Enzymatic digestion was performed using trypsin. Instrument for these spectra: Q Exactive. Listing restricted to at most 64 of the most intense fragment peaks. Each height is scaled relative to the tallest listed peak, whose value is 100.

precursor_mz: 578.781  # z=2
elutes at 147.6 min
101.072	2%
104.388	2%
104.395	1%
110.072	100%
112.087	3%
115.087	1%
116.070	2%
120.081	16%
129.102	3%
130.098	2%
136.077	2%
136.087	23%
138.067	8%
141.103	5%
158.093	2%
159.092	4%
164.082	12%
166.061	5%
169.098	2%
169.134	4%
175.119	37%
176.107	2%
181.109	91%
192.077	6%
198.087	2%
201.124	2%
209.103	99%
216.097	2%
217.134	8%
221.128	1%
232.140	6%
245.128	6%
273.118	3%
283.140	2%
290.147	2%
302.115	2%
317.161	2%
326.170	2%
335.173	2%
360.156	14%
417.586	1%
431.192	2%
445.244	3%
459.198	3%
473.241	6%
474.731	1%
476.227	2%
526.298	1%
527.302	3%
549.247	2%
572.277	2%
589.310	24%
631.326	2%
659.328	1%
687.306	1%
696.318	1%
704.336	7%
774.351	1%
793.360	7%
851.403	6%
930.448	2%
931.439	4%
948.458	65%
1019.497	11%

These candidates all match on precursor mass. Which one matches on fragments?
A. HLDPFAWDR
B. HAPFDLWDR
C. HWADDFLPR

Candidate B. Totals of matched b and y ions: 4 for A, 10 for B and 2 for C.

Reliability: very strong
Explained peaks: 175.119 (y1), 290.147 (y2), 476.227 (y3), 589.310 (y4), 704.336 (y5), 851.403 (y6), 948.458 (y7), 474.731 (y7^2+), 1019.497 (y8), 209.103 (b2), 158.093 (y1-NH3), 273.118 (y2-NH3), 459.198 (y3-NH3), 572.277 (y4-NH3), 687.306 (y5-NH3), 930.448 (y7-H2O), 931.439 (y7-NH3), 181.109 (a2), 141.103 (internal-AP-CO), 169.098 (internal-AP), 217.134 (internal-PF-CO), 245.128 (internal-PF), 302.115 (internal-WD), 360.156 (internal-PFD), 431.192 (internal-APFD), 473.241 (internal-PFDL), 774.351 (internal-PFDLWD), 110.072 (imm H), 112.087 (imm R-NH3), 120.081 (imm F), 159.092 (imm W)